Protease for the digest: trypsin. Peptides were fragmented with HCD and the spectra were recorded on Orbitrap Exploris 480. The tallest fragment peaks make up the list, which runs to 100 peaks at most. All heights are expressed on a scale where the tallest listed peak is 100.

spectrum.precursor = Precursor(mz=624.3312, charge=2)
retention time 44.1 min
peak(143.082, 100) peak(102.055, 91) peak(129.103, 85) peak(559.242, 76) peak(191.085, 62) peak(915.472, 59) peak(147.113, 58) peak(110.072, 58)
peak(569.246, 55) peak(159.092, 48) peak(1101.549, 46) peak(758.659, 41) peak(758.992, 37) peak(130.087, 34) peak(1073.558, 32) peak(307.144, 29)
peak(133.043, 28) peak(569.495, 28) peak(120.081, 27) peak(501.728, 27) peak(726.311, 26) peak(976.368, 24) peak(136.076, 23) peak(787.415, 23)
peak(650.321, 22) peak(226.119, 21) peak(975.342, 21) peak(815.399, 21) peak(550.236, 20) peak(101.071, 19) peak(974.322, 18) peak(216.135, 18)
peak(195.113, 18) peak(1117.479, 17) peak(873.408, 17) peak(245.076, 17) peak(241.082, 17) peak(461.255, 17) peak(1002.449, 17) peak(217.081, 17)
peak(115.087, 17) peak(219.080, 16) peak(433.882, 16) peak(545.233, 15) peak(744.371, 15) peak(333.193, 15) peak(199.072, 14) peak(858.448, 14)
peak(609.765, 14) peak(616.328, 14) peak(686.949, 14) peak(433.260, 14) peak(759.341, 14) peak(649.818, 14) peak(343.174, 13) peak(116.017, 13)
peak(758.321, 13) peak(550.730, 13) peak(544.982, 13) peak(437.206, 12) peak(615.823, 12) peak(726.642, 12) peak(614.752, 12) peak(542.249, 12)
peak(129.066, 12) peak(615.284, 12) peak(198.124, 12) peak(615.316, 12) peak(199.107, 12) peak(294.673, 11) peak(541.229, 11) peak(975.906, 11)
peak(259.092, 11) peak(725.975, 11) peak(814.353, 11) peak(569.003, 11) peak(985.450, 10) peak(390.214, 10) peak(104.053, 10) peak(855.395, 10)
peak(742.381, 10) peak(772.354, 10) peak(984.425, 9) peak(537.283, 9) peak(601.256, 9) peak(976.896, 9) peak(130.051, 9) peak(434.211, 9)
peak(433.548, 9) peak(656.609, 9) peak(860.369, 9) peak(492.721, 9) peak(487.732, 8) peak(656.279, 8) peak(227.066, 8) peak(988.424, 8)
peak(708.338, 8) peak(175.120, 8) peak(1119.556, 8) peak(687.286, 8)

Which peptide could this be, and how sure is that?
{"YLRPQEAGWK": "probable, 95%"}

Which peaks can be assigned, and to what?
immonium E: 102.055
y1-H2O+: 129.103
b8+: 915.472
y1+: 147.113
immonium W: 159.092
b9+: 1101.549
y1-NH3+: 130.087
a9+: 1073.558
immonium Y: 136.076
b6+: 787.415
y7+: 815.399
immonium Q: 101.071
y4+: 461.255
y2+: 333.193
b7+: 858.448
prec-NH3++ isotope: 616.328
b3+: 433.260
prec-NH3++: 615.823
y3+: 390.214

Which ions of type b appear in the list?
b3, b6, b7, b8 and b9.

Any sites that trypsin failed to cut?
No missed cleavages.

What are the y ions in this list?
y1, y2, y3, y4 and y7.

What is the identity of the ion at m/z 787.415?
The ion observed at m/z 787.415 is b6+. It represents the first 6 residues (YLRPQE), charge 1+.